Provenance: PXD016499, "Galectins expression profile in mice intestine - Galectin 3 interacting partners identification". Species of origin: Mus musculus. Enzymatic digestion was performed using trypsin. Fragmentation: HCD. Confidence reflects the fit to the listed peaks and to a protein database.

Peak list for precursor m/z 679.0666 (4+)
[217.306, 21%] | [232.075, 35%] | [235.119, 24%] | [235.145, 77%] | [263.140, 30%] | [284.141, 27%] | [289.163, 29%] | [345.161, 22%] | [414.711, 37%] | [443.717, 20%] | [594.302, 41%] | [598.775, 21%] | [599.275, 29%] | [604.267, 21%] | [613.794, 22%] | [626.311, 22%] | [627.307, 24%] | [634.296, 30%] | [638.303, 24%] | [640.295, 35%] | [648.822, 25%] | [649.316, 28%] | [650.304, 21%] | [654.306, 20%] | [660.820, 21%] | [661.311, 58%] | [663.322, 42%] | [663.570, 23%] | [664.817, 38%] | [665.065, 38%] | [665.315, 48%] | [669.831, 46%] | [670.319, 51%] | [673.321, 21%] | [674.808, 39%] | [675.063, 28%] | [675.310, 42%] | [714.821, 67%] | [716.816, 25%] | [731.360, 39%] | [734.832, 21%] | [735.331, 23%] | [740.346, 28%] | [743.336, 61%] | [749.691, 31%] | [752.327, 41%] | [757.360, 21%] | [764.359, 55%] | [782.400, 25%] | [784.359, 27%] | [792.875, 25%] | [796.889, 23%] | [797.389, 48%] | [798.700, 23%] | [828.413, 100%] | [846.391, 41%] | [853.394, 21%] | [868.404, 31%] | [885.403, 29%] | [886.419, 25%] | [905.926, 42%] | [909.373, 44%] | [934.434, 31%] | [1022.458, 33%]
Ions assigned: [(594.30, "y5"), (731.36, "y6 +H"), (828.41, "y7 +P"), (414.71, "y7^2"), (613.79, "y10^2 +FNH"), (743.34, "y12^2 +SD[Carbamidomethyl]"), (792.88, "y13^2 +V"), (934.43, "y15^2 +PW"), (749.69, "y19^3"), (654.31, "y22^4 +YM[Oxidation]G"), (263.14, "b2 +VY"), (846.39, "b8"), (784.36, "y13-17^2"), (782.40, "b8-64"), (649.32, "b12-18^2"), (735.33, "b13-18^2"), (235.15, "a2"), (674.81, "precursor-17^4"), (675.06, "precursor-17^4 isotope"), (675.31, "precursor-17^4 2nd isotope")]
Proposed peptide: VYM[Oxidation]GHGGKPWVSD[Carbamidomethyl]FNHPHYQAGR - 15%; alternatively VYM[Oxidation]GH[Carbamidomethyl]GGKPWVSDFNHPHYQAGR - 10%; alternatively VYM[Oxidation]GHGGK[Carbamidomethyl]PWVSDFNHPHYQAGR - 5%
Localization is not certain.